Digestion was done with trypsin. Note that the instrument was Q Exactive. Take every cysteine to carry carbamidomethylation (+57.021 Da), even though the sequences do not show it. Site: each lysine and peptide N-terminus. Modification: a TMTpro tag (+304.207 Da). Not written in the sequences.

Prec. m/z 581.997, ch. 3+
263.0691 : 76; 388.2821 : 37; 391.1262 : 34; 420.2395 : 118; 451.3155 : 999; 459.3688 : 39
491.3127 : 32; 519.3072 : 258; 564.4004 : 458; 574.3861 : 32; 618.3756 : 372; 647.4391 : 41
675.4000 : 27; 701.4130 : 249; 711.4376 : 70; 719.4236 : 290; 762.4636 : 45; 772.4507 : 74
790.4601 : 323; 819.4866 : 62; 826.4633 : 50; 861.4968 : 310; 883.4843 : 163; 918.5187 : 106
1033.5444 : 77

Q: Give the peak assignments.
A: internal DM(ox) = 263.07 | internal AGDM(ox) = 391.13 | b(1) = 420.24 | y(1) = 451.32 | a(2) = 491.31 | b(2) = 519.31 | y(2) = 564.40 | b(3) = 618.38 | y(3)-CH4SO = 647.44 | b(4)-H2O = 701.41 | y(3) = 711.44 | b(4) = 719.42 | a(5) = 762.46 | b(5)-H2O = 772.45 | b(5) = 790.46 | y(5)-CH4SO = 819.49 | y(4) = 826.46 | b(6) = 861.50 | y(5) = 883.48 | b(7) = 918.52 | b(8) = 1033.54

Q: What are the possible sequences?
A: DVVTAAGDM(ox)LK [very strong, 99%]

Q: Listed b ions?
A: b1, b2, b3, b4, b5, b6, b7 and b8.

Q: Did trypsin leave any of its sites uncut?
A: Zero.

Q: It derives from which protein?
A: Prosaposin (PSAP, P07602), residues 68 to 78.